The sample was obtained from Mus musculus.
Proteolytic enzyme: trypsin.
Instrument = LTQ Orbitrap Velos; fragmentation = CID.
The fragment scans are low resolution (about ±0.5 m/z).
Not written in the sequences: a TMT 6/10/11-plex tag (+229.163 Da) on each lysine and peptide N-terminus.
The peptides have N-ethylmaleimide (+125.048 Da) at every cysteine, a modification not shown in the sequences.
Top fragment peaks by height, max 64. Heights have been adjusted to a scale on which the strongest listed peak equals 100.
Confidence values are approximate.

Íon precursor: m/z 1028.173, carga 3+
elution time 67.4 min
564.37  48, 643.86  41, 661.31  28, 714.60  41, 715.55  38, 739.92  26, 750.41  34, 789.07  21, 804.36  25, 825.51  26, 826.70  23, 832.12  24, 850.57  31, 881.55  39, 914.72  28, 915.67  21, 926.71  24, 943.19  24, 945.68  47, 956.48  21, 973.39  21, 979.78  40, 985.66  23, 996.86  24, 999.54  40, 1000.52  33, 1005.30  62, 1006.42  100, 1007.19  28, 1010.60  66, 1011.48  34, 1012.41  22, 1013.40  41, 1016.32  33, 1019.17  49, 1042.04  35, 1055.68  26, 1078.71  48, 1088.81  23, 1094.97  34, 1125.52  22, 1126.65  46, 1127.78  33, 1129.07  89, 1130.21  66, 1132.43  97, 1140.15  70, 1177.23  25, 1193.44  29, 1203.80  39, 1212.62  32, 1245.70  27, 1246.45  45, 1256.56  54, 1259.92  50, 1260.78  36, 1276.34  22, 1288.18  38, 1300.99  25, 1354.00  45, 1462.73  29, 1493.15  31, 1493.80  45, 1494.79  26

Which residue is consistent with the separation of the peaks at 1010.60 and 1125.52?
The gap comes to 114.92. The residue that fits is aspartate (D), residue mass 115.03.

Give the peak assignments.
1010.60,y7
1259.92,b21^2
564.37,y3
1354.00,b23^2
643.86,b9^2
979.78,b16^2
1203.80,b20^2
1011.48,y7+i
750.41,b12^2
850.57,b14^2
985.66,b6
1125.52,y8
956.48,y16^2

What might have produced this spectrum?
LREEEVDADAAAAEEEDGEFLGMK (very high, 99%)

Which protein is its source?
Protein YIPF3 (Yipf3, Q3UDR8), residues 57 to 80.